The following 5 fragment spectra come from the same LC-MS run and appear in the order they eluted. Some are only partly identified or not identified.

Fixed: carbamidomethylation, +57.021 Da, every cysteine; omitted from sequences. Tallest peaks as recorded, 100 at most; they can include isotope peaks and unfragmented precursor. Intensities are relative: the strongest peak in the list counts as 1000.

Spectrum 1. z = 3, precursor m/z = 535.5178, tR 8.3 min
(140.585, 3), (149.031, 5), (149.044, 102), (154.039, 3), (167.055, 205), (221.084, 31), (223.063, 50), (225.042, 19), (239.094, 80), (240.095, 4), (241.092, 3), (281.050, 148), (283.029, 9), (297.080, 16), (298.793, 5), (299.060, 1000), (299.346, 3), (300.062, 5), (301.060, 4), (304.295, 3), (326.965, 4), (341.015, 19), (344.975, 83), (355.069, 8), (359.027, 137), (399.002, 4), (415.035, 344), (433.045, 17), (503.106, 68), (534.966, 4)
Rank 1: no confident match

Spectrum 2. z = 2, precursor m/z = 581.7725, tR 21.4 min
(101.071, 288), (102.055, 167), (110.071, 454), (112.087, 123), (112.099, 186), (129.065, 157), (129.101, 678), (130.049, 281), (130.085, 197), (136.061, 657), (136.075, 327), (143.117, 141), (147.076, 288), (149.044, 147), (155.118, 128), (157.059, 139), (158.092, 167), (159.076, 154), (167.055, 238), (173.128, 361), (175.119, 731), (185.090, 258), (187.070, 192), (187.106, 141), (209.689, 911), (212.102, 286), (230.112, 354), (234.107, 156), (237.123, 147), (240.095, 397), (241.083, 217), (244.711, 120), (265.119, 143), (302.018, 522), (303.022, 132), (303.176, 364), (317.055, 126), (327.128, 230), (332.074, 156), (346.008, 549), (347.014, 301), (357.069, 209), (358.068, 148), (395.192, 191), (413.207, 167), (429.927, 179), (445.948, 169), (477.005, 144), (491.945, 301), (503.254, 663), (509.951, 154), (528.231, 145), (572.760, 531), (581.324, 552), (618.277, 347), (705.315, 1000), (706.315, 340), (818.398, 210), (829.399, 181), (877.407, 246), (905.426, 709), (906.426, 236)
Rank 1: no confident match

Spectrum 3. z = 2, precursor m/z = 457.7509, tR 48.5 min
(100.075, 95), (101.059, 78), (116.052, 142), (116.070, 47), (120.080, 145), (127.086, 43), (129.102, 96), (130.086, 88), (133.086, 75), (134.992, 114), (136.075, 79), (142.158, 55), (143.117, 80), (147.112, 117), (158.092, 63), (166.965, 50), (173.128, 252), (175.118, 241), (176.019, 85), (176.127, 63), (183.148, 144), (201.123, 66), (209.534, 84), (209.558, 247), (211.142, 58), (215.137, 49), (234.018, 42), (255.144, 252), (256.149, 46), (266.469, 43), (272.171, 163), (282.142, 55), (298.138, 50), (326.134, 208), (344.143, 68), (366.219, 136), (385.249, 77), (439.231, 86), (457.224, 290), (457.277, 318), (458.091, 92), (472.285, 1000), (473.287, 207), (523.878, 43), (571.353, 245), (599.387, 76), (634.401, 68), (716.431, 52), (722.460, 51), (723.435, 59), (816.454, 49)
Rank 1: EVDVSIPR (85%)
Error: +0.4 ppm
Explained intensity: 44%
Marked peaks: 158.092 (y1-NH3), 175.118 (y1), 183.148 (IP-CO internal), 201.123 (a2), 211.142 (IP internal), 255.144 (y2-NH3), 256.149 (y2-NH3 13C), 272.171 (y2), 326.134 (b3-H2O), 344.143 (b3), 385.249 (y3), 472.285 (y4), 473.287 (y4 13C), 571.353 (y5)

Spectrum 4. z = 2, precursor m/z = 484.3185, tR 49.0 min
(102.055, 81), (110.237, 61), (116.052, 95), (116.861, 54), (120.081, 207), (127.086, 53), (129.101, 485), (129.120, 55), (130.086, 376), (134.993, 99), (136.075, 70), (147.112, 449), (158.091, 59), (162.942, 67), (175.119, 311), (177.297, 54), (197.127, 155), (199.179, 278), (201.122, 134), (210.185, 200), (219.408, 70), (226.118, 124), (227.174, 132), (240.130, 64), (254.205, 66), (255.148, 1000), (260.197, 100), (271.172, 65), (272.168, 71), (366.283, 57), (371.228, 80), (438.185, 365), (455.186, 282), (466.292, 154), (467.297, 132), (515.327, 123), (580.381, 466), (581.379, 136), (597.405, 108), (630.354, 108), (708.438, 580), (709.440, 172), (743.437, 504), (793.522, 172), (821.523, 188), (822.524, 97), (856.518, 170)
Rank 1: no reliable match

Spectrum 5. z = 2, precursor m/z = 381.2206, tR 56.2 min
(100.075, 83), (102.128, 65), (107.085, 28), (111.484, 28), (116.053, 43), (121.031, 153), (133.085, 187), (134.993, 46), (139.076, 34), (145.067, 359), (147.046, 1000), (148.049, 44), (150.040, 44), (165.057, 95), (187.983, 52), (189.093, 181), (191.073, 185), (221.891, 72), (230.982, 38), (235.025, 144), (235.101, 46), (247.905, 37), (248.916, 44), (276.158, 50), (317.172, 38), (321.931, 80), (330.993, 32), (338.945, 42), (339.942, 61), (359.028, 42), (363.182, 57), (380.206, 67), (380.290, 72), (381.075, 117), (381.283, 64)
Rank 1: unidentified

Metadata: Cleaved with trypsin. MS instrument: Q Exactive HF-X.